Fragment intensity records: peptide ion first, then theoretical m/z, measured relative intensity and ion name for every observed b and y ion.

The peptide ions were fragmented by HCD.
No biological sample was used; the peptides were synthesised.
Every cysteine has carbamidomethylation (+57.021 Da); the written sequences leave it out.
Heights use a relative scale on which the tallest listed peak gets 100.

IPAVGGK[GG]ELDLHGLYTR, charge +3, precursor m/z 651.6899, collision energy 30
    175.119 7 [y1]
    211.144 16 [b2]
    276.167 5 [y2]
    282.181 16 [b3]
    373.701 18 [y6++]
    381.250 5 [b4]
    430.243 24 [y7++]
    439.230 13 [y3]
    487.756 2 [y8++]
    544.298 5 [y9++]
    547.796 2 [b10++]
    552.314 5 [y4]
    608.820 5 [y10++]
    609.336 64 [y5]
    672.867 4 [b12++]
    701.378 4 [b13++]
    746.394 31 [y6]
    758.399 22 [y12++]
    786.910 100 [y13++]
    836.444 53 [y14++]
    859.478 13 [y7]
    866.473 4 [b8]
    871.963 53 [y15++]
    920.489 33 [y16++]
    974.505 18 [y8]
    1087.589 9 [y9]
    1094.584 7 [b10]
    1216.632 9 [y10]

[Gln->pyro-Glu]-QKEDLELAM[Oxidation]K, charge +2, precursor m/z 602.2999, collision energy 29
    147.113 54 [y1]
    240.134 100 [b2]
    294.148 54 [y2]
    365.185 86 [y3]
    369.177 52 [b3]
    478.269 86 [y4]
    484.204 65 [b4]
    546.784 5 [y9++]
    597.288 42 [b5]
    607.312 77 [y5]
    720.396 50 [y6]
    726.330 35 [b6]
    835.423 53 [y7]
    839.415 24 [b7]
    910.452 21 [b8]
    964.466 58 [y8]
    1057.487 15 [b9]

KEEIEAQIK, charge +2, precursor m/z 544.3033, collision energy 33
    147.113 52 [y1]
    230.150 3 [y4++]
    258.145 15 [b2]
    260.197 30 [y2]
    315.161 3 [b5++]
    350.679 6 [b6++]
    387.187 11 [b3]
    388.255 11 [y3]
    414.709 2 [b7++]
    459.293 32 [y4]
    500.271 8 [b4]
    588.335 33 [y5]
    629.314 15 [b5]
    700.351 21 [b6]
    701.419 30 [y6]
    828.410 38 [b7]
    830.462 80 [y7]
    941.494 21 [b8]
    959.504 100 [y8]

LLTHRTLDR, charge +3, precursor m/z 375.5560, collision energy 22
    175.119 3 [y1]
    227.175 6 [b2]
    330.693 2 [y5++]
    399.222 7 [y6++]
    449.746 100 [y7++]
    506.288 41 [y8++]

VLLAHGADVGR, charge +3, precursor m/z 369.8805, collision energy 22
    213.160 12 [b2]
    232.140 1 [y2]
    331.209 10 [y3]
    356.180 65 [y7++]
    391.699 26 [y8++]
    446.236 3 [y4]
    448.241 100 [y9++]
    504.783 66 [y10++]
    517.273 3 [y5]
    574.294 23 [y6]
    711.353 5 [y7]
    782.390 3 [y8]